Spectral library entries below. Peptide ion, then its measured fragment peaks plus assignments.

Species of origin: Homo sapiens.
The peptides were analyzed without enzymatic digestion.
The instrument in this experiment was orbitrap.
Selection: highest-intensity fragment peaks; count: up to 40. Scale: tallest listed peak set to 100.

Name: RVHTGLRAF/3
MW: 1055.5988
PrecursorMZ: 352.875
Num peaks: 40
74.059 15 immonium T
84.045 5
84.082 17
86.097 21 immonium L/I
110.072 30 immonium H
112.088 4 immonium R-NH3
118.087 3
120.081 8 immonium F
129.103 10
136.076 6
157.109 3
166.087 5 y1
182.082 3
187.144 8
224.644 5
228.183 9 a2
233.649 3
253.152 3
256.177 13 b2
365.241 35 a3
376.203 3
392.218 3 y7-H2O++
393.234 43 b3
421.236 3
476.272 4 b4-H2O
494.284 3 b4
506.309 9 y4
563.332 33 y5
646.370 3
664.378 17
801.465 3
803.466 3 b7-NH3
820.488 7 b7
891.528 64 b8
909.538 10
979.535 6
1012.575 4
1021.574 3
1038.597 100
1056.609 8 precursor
Estimated confidence: very high

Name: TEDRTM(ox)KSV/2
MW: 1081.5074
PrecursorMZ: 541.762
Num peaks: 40
84.082 19 immonium K-NH3
118.087 5 y1
120.081 23
129.103 31
159.113 7
166.086 20
187.107 7 y2-H2O
203.103 20 a2
205.119 22 y2
231.097 11 b2
439.706 6 b7++
514.259 6
519.929 9
520.271 8
648.318 15
686.312 6 b6-CH4SO
750.306 19 b6
767.336 7
814.406 43 b7-CH4SO
852.426 13 y7
865.421 11
878.404 18 b7
883.423 10
901.440 38 b8-CH4SO
919.447 19
929.421 19
937.443 8
947.436 10 b8-H2O
965.422 33
983.445 29
1000.505 14
1018.521 66
1064.499 10
1075.517 7
1082.515 100 precursor
1291.650 12
1348.678 8
1356.654 6
1374.686 12
1438.677 5
Estimated confidence: very high

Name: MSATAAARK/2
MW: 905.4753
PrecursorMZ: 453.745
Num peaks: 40
70.066 12
74.061 31 immonium T
84.082 11 immonium K-NH3
104.053 66 immonium M
110.072 12
116.071 13
129.102 17 y1-H2O
143.082 12 int(AA)
146.063 16
159.076 12 int(SA)
161.093 32
171.077 21
173.092 12 int(AT)
175.119 12
185.092 11
189.087 20
191.085 31 a2
201.068 12 b2-H2O
203.103 10
219.080 25 b2
242.113 23
261.155 10
272.106 25 b3-H2O
309.189 10 y6++
344.708 14 y7++
346.139 10
364.150 15
393.174 12
407.196 20
430.242 27
435.185 19
445.293 24 y4
516.325 42 y5
517.271 51
560.316 8
617.373 59 y6
646.316 28
688.413 57 y7
717.351 53
775.445 100 y8
Estimated confidence: very high